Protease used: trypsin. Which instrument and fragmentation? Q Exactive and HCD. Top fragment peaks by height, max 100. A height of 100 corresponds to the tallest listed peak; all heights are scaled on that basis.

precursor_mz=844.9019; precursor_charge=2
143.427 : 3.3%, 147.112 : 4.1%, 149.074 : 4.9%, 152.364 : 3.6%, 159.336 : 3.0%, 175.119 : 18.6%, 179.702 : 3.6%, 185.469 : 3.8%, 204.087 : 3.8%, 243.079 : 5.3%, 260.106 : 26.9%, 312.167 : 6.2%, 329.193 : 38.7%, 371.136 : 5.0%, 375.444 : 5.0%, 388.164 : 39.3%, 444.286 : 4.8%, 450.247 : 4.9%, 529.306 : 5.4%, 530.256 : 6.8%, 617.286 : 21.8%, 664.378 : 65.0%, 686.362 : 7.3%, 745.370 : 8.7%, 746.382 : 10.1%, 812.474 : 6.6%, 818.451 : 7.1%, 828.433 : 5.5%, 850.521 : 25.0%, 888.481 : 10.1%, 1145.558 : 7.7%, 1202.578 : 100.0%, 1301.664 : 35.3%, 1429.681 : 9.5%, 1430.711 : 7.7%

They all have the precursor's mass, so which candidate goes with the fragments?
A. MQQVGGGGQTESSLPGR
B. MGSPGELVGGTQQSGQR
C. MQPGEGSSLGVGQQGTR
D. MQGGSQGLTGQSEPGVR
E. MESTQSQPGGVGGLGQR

Answer: A
Ion types: b and y; matched: 10 for A, 1 for B, 3 for C, 3 for D and 1 for E.

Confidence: high, 99%
Peak labels: 1202.578: y13; 388.164: b3; 329.193: y3; 1301.664: y14; 260.106: b2; 175.119: y1; 1429.681: y15; 745.370: y7; 1145.558: y12; 312.167: y3-NH3; 828.433: y8-H2O; 529.306: y5; 243.079: b2-NH3; 371.136: b3-NH3